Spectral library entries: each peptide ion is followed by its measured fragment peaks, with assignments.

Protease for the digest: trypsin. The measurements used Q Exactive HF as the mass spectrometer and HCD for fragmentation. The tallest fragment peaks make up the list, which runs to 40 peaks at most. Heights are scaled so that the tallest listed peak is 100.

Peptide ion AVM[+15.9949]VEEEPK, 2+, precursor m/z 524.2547
129.102, 34 = y1-H2O
130.086, 25 = y1-NH3
133.061, 16
136.076, 21
141.102, 7
143.118, 100 = a2
147.113, 37 = y1
166.086, 8
171.113, 30 = b2
175.119, 14
183.149, 11
201.124, 9 = internal VE-CO
219.116, 19 = internal VM[+15.9949]-CO
226.155, 11 = y2-H2O
229.118, 12 = internal VE
244.165, 68 = y2
246.144, 23
247.111, 11 = internal VM[+15.9949]
251.103, 11
275.106, 12
279.097, 32
318.148, 23 = b3
355.197, 15 = y3-H2O
387.184, 8
407.203, 21
484.240, 8 = y4-H2O
492.257, 6 = precursor-CH4SO^2
502.252, 8 = y4
505.196, 7 = internal M[+15.9949]VEE
613.282, 7 = y5-H2O
631.292, 30 = y5
730.367, 37 = y6
740.347, 8 = b7-CH4SO
773.361, 10
800.353, 9
801.353, 28
813.397, 37 = y7-CH4SO
872.427, 15
877.396, 40 = y7
900.420, 17
Assignment confidence: 99%

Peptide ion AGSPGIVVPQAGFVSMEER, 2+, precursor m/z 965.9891
136.075, 2
155.081, 8 = internal PG
172.107, 7
175.118, 5 = y1
226.117, 2 = internal PQ
240.169, 6
268.164, 14 = internal PGI
304.160, 3 = y2
339.237, 7
352.160, 3 = b5-H2O
355.196, 2 = internal SPGI
367.232, 20 = internal PGIV
370.170, 6 = b5
412.217, 3
437.249, 3
438.305, 4
454.264, 2
455.259, 6 = a6
465.243, 7 = b6-H2O
466.300, 9 = internal PGIVV
483.254, 9 = b6
536.317, 2
537.300, 3
554.327, 4 = a7
564.311, 10 = b7-H2O
582.321, 13 = b7
625.791, 3 = y11^2
636.370, 2
651.271, 3 = y5
663.378, 6 = b8-H2O
681.390, 7 = b8
750.341, 2 = y6
954.430, 6 = y8
1025.466, 4 = y9
1233.554, 3 = y11-NH3
1250.576, 100 = y11
1349.644, 21 = y12
1448.711, 16 = y13
1449.715, 17 = y13 M+1
1619.818, 2
Assignment confidence: 98%

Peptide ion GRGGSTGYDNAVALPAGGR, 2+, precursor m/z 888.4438
147.113, 6
175.119, 16 = y1
195.088, 18
197.104, 16 = b2-NH3
214.130, 16 = b2
222.176, 7
272.135, 7 = y3-NH3
289.162, 8 = y3
319.595, 6
397.220, 11
423.199, 9
440.225, 38 = y5-NH3
457.252, 62 = y5
518.728, 8 = b11^2
570.337, 16 = y6
641.372, 20 = y7
740.441, 12 = y8
811.484, 11 = y9
839.377, 6
848.912, 6
851.364, 98 = b9
866.432, 17
866.932, 21
870.923, 56
879.440, 31 = precursor-H2O^2
879.935, 55 = precursor-NH3^2
908.494, 7 = y10-NH3
925.521, 100 = y10
1036.447, 11 = b11
1040.547, 10 = y11
1043.791, 6
1107.523, 8 = a12
1135.513, 8 = b12
1203.607, 10 = y12
1206.548, 17 = b13
1260.634, 13 = y13
1291.638, 13 = a14
1319.636, 36 = b14
1361.674, 10 = y14
1562.750, 13 = y17
Assignment confidence: 99%